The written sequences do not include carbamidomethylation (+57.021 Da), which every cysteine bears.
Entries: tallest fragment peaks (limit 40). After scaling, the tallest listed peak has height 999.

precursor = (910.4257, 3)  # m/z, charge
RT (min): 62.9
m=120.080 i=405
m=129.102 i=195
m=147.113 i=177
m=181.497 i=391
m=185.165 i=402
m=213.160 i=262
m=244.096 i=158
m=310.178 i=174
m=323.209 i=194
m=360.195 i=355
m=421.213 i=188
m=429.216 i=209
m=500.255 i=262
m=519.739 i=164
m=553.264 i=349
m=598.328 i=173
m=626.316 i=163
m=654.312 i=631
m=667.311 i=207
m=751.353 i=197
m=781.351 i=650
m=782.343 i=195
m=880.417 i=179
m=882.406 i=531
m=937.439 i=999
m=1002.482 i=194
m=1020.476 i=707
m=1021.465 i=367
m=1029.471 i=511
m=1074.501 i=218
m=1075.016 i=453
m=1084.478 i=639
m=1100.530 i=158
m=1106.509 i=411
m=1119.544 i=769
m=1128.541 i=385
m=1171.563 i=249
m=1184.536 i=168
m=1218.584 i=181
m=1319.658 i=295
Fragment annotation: 937.439 is y8 | 1119.544 is y10-CH4SO | 1020.476 is y9-CH4SO | 781.351 is y6 | 1084.478 is y9 | 654.312 is internal PPKDDT | 1106.509 is y19^2 | 120.080 is imm F | 185.165 is a2 | 360.195 is b3 | 553.264 is y4 | 213.160 is b2 | 500.255 is b5-H2O | 1171.563 is b11 | 429.216 is b4-H2O | 667.311 is y5 | 129.102 is y1-H2O | 323.209 is internal PPK | 421.213 is y3-NH3 | 880.417 is y7 | 147.113 is y1 | 310.178 is y2
Candidate sequences:
#1 VIM[+15.9949]SAPPKDDTPMFVM[+15.9949]GVNNDQYK, high, 98%
Chemical formula: C118H185N29O39S3 | Calculated mass: 2728.2547 Da | Error: +0.2 ppm | Bonds covered: 12 of 23 | Taxon: Toxoplasma gondii

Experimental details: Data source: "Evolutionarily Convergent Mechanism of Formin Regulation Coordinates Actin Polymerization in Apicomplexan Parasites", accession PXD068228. Sample organism: Toxoplasma gondii ME49. Sample conditions: strain: ME49; extract: in-gel tryptic digest. Peptides were produced with trypsin as the protease. What were the spectra measured on? Orbitrap Eclipse.